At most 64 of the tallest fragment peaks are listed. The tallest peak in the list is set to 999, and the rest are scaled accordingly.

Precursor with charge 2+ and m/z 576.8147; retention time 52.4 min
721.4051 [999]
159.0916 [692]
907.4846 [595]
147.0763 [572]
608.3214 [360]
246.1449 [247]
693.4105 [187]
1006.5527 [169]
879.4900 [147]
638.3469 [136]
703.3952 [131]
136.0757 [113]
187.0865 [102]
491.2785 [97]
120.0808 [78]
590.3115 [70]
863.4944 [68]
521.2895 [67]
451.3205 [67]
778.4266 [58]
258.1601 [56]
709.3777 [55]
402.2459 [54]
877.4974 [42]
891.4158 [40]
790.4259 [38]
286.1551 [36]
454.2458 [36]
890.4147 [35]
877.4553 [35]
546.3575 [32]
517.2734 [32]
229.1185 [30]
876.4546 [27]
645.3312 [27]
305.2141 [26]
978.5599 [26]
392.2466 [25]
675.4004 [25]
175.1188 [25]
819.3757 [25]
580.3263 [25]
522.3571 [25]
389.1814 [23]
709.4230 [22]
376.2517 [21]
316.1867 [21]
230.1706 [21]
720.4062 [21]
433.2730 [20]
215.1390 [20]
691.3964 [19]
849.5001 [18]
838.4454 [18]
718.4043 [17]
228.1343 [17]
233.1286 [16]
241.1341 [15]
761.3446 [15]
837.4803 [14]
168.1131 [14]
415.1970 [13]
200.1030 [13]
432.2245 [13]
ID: [TMTpro]-SESIWVQ - 0.99
Mods: a TMTpro tag on the N-terminus
Calculated monoisotopic mass: 1151.6147 Da
Precursor mass error: +0.1 ppm
Matched intensity: 74%
Bonds covered: 6 of 6
Protein: Neurobeachin (Nbea, Q9EPN1)
Protein positions: 748-754
Protein's organism: Mus musculus
Neutral mass: 1151.615 Da
Specificity: one end was not made by the enzyme
Order not shown by the fragments: none
Peaks accounted for:
147.0763,y1
159.0916,immonium W
228.1343,y2-H2O
229.1185,y2-NH3
246.1449,y2
258.1601,internal WV-CO
286.1551,internal WV
305.2141,whole tag
392.2466,b1
415.1970,y3-NH3
432.2245,y3
521.2895,b2
580.3263,a3
590.3115,b3-H2O
608.3214,b3
693.4105,a4
703.3952,b4-H2O
721.4051,b4
879.4900,a5
907.4846,b5
978.5599,a6
1006.5527,b6

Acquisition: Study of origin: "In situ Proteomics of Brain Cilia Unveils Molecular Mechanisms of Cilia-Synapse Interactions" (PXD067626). Origin (species): Mus musculus. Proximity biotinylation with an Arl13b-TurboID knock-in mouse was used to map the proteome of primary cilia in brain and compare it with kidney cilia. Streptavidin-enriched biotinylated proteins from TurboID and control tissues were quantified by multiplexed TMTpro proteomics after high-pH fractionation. Sample details: extract: streptavidin-enriched biotinylated proteins; fraction: fraction 5. Enzyme used for proteolysis: trypsin. Frag. method: HCD.